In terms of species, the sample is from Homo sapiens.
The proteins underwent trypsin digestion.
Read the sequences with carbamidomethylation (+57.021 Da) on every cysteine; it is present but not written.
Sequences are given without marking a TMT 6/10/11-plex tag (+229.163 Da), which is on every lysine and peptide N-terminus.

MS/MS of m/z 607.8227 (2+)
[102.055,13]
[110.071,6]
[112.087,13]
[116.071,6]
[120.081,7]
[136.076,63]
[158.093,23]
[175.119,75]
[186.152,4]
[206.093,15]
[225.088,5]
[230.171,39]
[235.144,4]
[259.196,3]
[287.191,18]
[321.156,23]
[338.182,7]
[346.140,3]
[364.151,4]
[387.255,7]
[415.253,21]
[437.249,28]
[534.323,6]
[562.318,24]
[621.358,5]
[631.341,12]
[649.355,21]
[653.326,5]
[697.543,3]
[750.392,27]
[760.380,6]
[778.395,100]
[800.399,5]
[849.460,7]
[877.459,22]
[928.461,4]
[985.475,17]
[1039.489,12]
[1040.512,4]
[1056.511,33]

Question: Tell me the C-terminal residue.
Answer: Residue: arginine (R).

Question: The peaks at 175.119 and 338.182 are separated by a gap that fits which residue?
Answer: The two peaks differ by 163.063; this matches tyrosine (Y), residue mass 163.063.

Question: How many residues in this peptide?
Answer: A total of 8 residues.

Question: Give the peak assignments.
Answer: 102.055 is E immonium | 112.087 is R-NH3 immonium | 120.081 is F immonium | 136.076 is Y immonium | 158.093 is y1-NH3+ | 175.119 is y1+ | 230.171 is whole tag | 259.196 is a1+ | 287.191 is b1+ | 321.156 is y2-NH3+ | 338.182 is y2+ | 346.140 is internal-FSE-H2O | 364.151 is internal-FSE | 387.255 is a2+ | 415.253 is b2+ | 437.249 is y3+ | 534.323 is a3+ | 562.318 is b3+ | 621.358 is a4+ | 631.341 is b4-H2O+ | 649.355 is b4+ | 653.326 is y5+ | 760.380 is b5-H2O+ | 778.395 is b5+ | 800.399 is y6+ | 877.459 is b6+ | 928.461 is y7+ | 1040.512 is b7+

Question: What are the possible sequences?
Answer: {"GQFSEVYR": "99%"}

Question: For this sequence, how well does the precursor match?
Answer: Since the calculated m/z is 607.8220, the error works out to +1.2 ppm.

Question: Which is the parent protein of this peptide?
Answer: Serine/threonine-protein kinase Nek7 (NEK7, Q8TDX7), residues 43 to 50.

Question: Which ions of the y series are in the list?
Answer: y1, y2, y3, y5, y6 and y7.

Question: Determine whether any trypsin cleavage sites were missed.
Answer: Zero.